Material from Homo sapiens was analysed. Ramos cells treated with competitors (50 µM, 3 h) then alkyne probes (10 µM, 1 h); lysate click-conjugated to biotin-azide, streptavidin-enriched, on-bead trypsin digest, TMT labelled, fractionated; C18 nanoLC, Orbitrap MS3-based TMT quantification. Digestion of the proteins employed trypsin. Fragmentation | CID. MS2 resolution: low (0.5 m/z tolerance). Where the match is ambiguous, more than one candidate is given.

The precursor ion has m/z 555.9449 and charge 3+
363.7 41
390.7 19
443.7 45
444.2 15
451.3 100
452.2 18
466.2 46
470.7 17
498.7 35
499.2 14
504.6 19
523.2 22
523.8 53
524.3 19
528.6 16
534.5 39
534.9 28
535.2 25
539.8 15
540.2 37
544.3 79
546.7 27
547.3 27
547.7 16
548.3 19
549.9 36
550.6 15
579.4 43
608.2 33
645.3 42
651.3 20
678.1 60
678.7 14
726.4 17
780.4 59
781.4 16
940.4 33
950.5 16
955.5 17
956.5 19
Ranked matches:
1. [TMTpro]-AM[Oxidation]QEC[Carbamidomethyl]M[Oxidation]QK[TMTpro] (very strong)
Precursor mass error: -3.2 ppm | Share of listed intensity explained: 52% | Bonds covered: 6 of 7 | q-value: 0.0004 | Protein's organism: Homo sapiens
Annotation:
y1: 451.3
y2: 579.4
y3: 726.4
y3 2+: 363.7
y4 2+: 443.7
b2: 523.2
b3: 651.3
b4: 780.4
b4 2+: 390.7
b5: 940.4
b5 2+: 470.7
b6 2+: 544.3
b7 2+: 608.2
y5-H2O 2+: 499.2
b6-H2O 2+: 535.2
p-H2O 3+: 549.9
y1 isotope: 452.2
b4 isotope: 781.4